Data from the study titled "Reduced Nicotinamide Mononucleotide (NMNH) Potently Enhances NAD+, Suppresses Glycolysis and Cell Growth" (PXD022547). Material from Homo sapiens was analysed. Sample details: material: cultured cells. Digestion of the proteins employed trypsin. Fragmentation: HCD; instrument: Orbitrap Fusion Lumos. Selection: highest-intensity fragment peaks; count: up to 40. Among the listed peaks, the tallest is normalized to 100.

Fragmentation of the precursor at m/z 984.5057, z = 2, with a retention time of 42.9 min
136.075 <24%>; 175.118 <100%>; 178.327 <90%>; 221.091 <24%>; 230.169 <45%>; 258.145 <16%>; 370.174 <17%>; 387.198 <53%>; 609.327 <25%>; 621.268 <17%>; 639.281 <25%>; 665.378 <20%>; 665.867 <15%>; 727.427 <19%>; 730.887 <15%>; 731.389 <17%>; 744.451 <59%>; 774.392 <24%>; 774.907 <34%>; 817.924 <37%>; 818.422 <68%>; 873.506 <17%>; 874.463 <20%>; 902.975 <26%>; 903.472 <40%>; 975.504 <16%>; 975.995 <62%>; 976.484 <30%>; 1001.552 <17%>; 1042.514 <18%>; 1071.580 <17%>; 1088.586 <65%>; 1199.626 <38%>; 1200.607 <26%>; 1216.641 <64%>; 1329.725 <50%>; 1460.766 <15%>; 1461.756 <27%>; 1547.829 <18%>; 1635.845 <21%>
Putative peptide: YGISSMIQSQEK(tmt)PDR
Conf.: 0.99
Modifications: a TMT 6/10/11-plex tag on K12
Chemical formula: C81[13C]4H139N22[15N]O28S
Explained intensity: 76%
Taxon: Homo sapiens
Residues the ladder does not order: P13-D14
Fragment ions: 136.075 = imm. Y, 175.118 = y1, 221.091 = b2, 230.169 = intact tag, 258.145 = int GIS, 370.174 = y3-NH3, 387.198 = y3, 621.268 = b6-H2O, 639.281 = b6, 665.378 = y9 2+, 727.427 = y4-NH3, 730.887 = y10 2+, 731.389 = y10 2+ 13C, 744.451 = y4, 774.392 = y11 2+, 817.924 = y12 2+, 818.422 = y12 2+ 13C, 873.506 = y5, 874.463 = y13 2+, 902.975 = y14 2+, 903.472 = y14 2+ 13C, 975.504 = precursor-H2O 2+, 975.995 = precursor-NH3 2+, 1001.552 = y6, 1088.586 = y7, 1199.626 = y8-NH3, 1216.641 = y8, 1329.725 = y9, 1460.766 = y10